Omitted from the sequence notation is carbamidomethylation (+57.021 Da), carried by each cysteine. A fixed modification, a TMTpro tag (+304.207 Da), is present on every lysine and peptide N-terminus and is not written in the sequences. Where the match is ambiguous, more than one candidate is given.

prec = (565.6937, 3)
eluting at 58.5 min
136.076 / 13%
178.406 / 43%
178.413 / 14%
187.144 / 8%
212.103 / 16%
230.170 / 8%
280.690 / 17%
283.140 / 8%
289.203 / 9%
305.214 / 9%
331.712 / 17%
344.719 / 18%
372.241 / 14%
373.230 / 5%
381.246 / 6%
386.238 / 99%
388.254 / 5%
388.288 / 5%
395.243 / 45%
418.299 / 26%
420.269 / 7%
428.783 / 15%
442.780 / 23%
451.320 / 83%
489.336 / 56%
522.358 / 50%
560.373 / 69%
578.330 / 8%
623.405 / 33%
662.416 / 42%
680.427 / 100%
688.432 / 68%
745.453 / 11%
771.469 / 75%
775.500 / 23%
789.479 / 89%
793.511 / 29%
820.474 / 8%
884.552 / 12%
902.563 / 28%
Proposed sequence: IAAQTLLGTAK
Probability: 0.99
Error: +0.3 ppm; Intensity explained: 67%; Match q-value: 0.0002; Protein match: Pyrroline-5-carboxylate reductase 3 (PYCR3, Q53H96); Measured neutral mass: 1694.059 Da; Residues whose order the peaks leave open: none
Ion assignments: 305.214 is tag ion, 331.712 is y4-H2O++, 388.254 is y5-H2O++, 418.299 is b1, 451.320 is y1, 489.336 is b2, 522.358 is y2, 560.373 is b3, 623.405 is y3, 662.416 is y4-H2O, 680.427 is y4, 688.432 is b4, 771.469 is b5-H2O, 775.500 is y5-H2O, 789.479 is b5, 793.511 is y5, 884.552 is b6-H2O, 902.563 is b6

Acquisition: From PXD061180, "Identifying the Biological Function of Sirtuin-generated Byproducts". The sample derives from Homo sapiens. Experimental condition: strain: HCT116; material: cell lysate; extract: soluble fraction after 48-58 °C heat gradient; multiplexed treatments: water control, O-acetyl-ADP-ribose, ADP-ribose, nicotinamide, NAD, AMP (1 mM each). Protein digestion was performed with trypsin. The fragmentation method was HCD, and the measurements were made on Orbitrap Fusion Lumos.